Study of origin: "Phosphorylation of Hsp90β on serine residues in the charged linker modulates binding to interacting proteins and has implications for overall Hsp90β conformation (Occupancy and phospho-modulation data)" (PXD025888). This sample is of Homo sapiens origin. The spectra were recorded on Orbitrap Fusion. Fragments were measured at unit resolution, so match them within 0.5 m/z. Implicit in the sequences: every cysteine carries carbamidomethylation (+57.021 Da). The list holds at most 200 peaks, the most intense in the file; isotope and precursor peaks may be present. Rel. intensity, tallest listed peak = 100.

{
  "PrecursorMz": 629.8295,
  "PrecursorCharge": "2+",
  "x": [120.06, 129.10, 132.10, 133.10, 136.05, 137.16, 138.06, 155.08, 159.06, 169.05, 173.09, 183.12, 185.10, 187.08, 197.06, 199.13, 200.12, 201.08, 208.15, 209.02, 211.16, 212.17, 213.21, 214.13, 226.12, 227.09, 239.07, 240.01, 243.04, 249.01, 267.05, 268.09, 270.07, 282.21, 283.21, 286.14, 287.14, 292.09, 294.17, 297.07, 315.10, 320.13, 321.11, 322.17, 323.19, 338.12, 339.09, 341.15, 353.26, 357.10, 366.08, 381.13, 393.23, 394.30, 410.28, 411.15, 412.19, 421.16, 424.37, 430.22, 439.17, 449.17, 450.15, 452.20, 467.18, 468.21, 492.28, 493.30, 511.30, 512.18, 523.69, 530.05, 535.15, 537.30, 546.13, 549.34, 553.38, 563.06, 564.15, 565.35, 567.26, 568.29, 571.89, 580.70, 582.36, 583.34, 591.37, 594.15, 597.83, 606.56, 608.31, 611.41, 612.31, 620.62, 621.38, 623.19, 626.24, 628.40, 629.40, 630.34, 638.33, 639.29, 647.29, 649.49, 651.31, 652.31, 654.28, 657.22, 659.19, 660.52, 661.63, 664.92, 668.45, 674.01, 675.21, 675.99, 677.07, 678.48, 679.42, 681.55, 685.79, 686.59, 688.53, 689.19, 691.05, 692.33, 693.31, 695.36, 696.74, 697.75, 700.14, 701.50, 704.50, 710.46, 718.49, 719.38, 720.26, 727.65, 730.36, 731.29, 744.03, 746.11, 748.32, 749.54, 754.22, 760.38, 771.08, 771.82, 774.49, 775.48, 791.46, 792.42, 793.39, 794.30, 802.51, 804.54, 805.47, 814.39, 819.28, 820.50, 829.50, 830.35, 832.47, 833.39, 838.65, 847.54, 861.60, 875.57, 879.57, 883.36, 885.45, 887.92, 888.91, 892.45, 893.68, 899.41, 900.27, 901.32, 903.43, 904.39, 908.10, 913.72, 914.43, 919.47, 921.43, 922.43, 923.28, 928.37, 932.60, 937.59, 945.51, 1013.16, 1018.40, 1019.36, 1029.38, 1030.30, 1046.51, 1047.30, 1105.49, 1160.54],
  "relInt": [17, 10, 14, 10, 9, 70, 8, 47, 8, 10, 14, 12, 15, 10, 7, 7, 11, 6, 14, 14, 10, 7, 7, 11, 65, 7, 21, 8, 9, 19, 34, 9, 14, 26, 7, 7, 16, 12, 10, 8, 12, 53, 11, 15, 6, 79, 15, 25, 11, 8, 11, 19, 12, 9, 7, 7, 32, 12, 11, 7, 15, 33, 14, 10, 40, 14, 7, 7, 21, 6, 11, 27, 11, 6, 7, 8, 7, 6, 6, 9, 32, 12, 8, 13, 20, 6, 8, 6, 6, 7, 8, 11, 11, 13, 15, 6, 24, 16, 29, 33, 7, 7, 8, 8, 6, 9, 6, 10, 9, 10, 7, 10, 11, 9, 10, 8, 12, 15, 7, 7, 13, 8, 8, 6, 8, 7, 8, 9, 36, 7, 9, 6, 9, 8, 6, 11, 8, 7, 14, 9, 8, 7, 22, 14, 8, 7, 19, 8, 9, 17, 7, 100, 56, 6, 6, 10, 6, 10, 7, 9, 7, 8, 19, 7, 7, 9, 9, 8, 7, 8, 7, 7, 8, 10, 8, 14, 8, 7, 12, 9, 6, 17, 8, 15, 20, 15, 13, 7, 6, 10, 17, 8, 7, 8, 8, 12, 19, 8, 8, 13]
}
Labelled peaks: y1 (155.08), y2 (226.12), y3 (341.15), y4 (412.19), y5 (511.30), y6 (582.36), y7 (695.36), y8 (792.42), y9 (921.43), b2 (201.08), b3 (338.12), b4 (467.18), b7 (748.32), y1-H2O (137.16), y2-H2O (208.15), y5-H2O (493.30), y9-H2O (903.43), b2-H2O (183.12), b3-H2O (320.13), b4-H2O (449.17), b5-H2O (546.13), b7-H2O (730.36), a2 (173.09), a4 (439.17), b4-H2O isotope (450.15), b4 isotope (468.21), y5 isotope (512.18), y6 isotope (583.34), y8 isotope (793.39), y9 isotope (922.43)
Call: EAHEPLAVADAK[+8.0142] - 0.99
Mods: a heavy SILAC label on K12; Chemical formula: C48[13C]6H87N13[15N]2O19; Calculated monoisotopic mass: 1257.6445 Da; Precursor mass error: -0.0 ppm; Bonds covered: 10 of 11; Protein: Nucleolar protein 58 (NOP58, Q9Y2X3); Location: 82-93; Species: Homo sapiens; Measured neutral mass: 1257.644 Da